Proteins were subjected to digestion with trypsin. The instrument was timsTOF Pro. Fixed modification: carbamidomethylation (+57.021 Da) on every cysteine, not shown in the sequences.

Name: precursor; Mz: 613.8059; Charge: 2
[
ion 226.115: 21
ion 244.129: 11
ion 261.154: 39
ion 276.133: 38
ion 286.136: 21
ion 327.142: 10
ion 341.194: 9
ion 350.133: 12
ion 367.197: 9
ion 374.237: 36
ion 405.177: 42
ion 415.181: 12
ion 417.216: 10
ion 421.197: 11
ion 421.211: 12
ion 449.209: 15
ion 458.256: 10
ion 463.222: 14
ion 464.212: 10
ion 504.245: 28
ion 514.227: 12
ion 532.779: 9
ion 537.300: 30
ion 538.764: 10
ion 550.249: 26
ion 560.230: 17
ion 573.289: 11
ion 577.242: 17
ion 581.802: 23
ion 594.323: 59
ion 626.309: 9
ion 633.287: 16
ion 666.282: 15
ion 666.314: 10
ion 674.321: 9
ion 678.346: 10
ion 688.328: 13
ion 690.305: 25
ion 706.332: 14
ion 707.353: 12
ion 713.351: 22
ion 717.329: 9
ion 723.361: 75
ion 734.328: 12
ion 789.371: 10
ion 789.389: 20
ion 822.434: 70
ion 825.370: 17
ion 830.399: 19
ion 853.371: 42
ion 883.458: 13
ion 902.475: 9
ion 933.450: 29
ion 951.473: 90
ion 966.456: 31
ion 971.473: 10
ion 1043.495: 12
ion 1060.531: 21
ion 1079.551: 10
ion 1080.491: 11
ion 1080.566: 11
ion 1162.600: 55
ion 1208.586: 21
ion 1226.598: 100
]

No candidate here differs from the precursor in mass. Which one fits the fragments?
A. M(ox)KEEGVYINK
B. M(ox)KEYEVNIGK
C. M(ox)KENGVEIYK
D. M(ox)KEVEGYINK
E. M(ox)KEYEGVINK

M(ox)KEVEGYINK, choice D. In terms of matched b and y ions, the counts are 11 for A, 5 for B, 5 for C, 15 for D and 9 for E.

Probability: 99%
Explained peaks: y2-NH3 (244.129), y2 (261.154), b2 (276.133), int(VEG) (286.136), int(EGY) (350.133), y3 (374.237), b3 (405.177), int(EVEG) (415.181), b4 (504.245), y4 (537.300), prec-CH4SO++ (581.802), y5 (594.323), b6-CH4SO (626.309), b5 (633.287), b6 (690.305), y6-NH3 (706.332), y6 (723.361), b7-CH4SO (789.371), y7 (822.434), a7 (825.370), b7 (853.371), y8-H2O (933.450), y8 (951.473), b8 (966.456), b9 (1080.491), prec (1226.598)